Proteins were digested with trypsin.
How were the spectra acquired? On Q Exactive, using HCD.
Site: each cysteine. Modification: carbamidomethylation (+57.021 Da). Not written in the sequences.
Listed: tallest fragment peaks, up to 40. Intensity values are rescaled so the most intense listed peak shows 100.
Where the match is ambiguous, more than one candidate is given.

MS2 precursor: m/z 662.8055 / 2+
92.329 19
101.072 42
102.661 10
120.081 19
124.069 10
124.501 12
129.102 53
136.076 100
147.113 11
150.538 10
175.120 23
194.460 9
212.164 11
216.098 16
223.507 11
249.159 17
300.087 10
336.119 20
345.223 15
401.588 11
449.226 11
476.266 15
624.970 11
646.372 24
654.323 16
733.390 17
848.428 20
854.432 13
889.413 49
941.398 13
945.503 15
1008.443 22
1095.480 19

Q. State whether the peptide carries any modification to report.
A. No reportable modification.

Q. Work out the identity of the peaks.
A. y1 at 175.120; y3 at 345.223; y4 at 476.266; y6 at 646.372; y7 at 733.390; y8 at 848.428; y9 at 1008.443; y10 at 1095.480; a2 at 101.072

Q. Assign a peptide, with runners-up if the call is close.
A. AGTSCDSGIMGLR
Reliability: 99%